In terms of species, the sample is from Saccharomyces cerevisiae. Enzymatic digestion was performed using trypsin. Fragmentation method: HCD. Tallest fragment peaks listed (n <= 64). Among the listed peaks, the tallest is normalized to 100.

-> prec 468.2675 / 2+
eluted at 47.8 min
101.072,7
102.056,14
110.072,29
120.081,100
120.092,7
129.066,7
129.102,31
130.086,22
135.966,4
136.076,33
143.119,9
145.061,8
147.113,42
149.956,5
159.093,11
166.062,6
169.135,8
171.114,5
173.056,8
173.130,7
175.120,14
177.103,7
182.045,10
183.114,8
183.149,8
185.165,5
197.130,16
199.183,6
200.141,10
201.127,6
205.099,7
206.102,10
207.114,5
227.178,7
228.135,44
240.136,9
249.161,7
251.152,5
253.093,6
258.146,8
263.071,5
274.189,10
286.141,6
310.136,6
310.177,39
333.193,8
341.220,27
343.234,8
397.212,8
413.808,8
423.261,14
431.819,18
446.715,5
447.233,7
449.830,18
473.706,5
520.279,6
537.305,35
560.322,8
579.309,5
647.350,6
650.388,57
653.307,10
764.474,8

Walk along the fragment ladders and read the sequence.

Neutral precursor mass: 934.520 Da, from m/z 468.2675 at charge 2+.

With water plus a proton (19.018) as the starting point, the y ladder from the C-terminus reads:
y1 147.113: +128.095 = K
y2 310.177: +163.064 = Y
y3 423.261: +113.084 = L/I
y4 537.305: +114.044 = N
y5 650.388: +113.083 = L/I
The gap from the last y ion to the whole peptide (MH+) is 285.14, which corresponds to a gap, perhaps E + R, or V + W

The b ions, taken from the N-terminus, build up from a proton (1.007):
b2 173.056: +172.049 = a gap, perhaps D + G
b3 286.141: +113.085 = L/I

Together the steps give [gap 172.049]LLNLYK, with each open stretch written as its mass. I and L are not distinguished.

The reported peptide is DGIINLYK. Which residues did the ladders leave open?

172.049: DG, 172.048 by calculation
Total: 934.512 Da calculated, 934.520 Da from the precursor.

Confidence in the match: 0.99
Peak assignments:
129.102	y1-H2O
130.086	y1-NH3
136.076	imm(Y)
145.061	a2
147.113	y1
173.056	b2
258.146	a3
286.141	b3
310.177	y2
341.220	int(IIN)
423.261	y3
520.279	y4-NH3
537.305	y4
650.388	y5